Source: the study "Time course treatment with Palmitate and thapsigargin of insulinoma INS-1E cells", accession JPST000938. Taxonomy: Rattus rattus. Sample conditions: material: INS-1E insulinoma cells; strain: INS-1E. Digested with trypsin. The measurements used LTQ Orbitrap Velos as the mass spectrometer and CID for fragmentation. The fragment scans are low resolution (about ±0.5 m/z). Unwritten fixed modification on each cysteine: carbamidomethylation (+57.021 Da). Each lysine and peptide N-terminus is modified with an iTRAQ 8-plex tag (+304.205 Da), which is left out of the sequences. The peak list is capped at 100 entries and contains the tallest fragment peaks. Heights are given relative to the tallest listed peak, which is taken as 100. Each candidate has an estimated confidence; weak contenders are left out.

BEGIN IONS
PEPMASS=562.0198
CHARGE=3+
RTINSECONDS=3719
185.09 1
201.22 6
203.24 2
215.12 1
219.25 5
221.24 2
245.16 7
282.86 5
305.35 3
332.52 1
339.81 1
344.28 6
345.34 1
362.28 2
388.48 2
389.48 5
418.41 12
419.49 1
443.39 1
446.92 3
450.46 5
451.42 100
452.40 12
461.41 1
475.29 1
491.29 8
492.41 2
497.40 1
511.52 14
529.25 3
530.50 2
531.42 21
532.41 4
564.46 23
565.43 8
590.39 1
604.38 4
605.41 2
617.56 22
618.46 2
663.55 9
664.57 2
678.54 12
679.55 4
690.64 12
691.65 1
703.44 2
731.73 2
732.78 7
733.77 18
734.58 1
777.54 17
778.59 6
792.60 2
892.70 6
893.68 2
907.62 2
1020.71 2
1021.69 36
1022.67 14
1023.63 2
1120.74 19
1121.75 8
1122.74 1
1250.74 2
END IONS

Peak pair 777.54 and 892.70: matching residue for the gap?
Gap of 115.16 observed, consistent with residue mass 115.03 for aspartate (D).

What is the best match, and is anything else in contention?
IIFVDEVLK, probability 99%

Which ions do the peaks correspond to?
| m/z | ion |
|---|---|
| 282.86 | y2(2+) |
| 389.48 | b4(2+) |
| 418.41 | b1 |
| 419.49 | b1 13C |
| 446.92 | b5(2+) |
| 451.42 | y1 |
| 452.40 | y1 13C |
| 511.52 | b6(2+) |
| 531.42 | b2 |
| 532.41 | b2 13C |
| 564.46 | y2 |
| 565.43 | y2 13C |
| 617.56 | b8(2+) |
| 663.55 | y3 |
| 664.57 | y3 13C |
| 678.54 | b3 |
| 679.55 | b3 13C |
| 777.54 | b4 |
| 778.59 | b4 13C |
| 792.60 | y4 |
| 892.70 | b5 |
| 893.68 | b5 13C |
| 907.62 | y5 |
| 1021.69 | b6 |
| 1022.67 | b6 13C |
| 1120.74 | b7 |
| 1121.75 | b7 13C |

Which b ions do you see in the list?
b1, b2, b3, b4, b5, b6, b7 and b8.

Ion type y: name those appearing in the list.
y1, y2, y3, y4 and y5.

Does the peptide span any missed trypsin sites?
Count: 0.

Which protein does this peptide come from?
E3 ubiquitin-protein ligase UHRF1 (Uhrf1, Q7TPK1, Rattus norvegicus), residues 268 to 276.